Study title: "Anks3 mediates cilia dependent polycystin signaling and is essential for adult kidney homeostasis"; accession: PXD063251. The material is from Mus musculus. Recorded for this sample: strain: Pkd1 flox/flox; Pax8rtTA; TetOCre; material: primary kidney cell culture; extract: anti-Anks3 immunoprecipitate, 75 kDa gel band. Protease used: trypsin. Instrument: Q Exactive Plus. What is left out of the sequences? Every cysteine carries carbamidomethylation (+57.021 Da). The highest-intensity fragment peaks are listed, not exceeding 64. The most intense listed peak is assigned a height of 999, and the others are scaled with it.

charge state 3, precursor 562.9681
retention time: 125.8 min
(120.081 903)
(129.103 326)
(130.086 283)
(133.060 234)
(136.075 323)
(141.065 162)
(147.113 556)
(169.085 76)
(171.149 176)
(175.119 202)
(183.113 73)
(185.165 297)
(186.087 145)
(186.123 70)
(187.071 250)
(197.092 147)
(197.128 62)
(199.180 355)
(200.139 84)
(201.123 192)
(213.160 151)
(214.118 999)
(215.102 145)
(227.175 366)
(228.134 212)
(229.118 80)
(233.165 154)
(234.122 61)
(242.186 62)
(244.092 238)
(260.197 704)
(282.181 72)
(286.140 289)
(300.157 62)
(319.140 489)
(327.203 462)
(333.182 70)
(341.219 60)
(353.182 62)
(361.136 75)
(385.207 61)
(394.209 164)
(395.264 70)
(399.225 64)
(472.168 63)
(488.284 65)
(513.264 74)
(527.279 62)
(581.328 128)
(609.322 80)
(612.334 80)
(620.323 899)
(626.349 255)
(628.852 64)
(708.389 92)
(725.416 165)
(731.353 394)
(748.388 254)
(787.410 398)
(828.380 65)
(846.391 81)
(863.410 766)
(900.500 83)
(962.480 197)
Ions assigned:
- 147.113: y1 +K
- 260.197: y2 +L
- 620.323: y6
- 748.388: y7 +Q
- 863.410: y8 +D
- 962.480: y9 +V
- 214.118: b2 +VN
- 327.203: b3 +I
- 626.349: b6 +IGE
- 725.416: b7 +V
- 129.103: y1-H2O
- 130.086: y1-NH3
- 242.186: y2-H2O
- 731.353: y7-NH3
- 846.391: y8-NH3
- 197.092: b2-NH3
- 609.322: b6-NH3
- 708.389: b7-NH3
- 186.123: a2
- 186.087: int(QG)
- 187.071: int(GE)
- 199.180: int(II-CO)
- 200.139: int(NI-CO)
- 201.123: int(EV-CO)
- 215.102: int(VD)
- 227.175: int(II)
- 228.134: int(NI)
- 229.118: int(EV)
- 244.092: int(DQ)
- 286.140: int(GEV)
- 300.157: int(IGE)
- 341.219: int(NII)
- 361.136: int(GSTD)
- 385.207: int(GEVV)
- 399.225: int(IGEV)
Possible peptides: {"VNIIGEVVDQGSTDLK": "99%"}
Mods: none
Chemical formula: C72H123N19O27
Calculated mass: 1685.8836 Da
Precursor mass error: -0.7 ppm
Intensity explained: 66%
Cleavages seen: 9 of 15
From protein: Gamma-adducin (Add3, Q9QYB5)
Residues: 192-207
Protein's organism: Mus musculus
Neutral mass: 1685.882 Da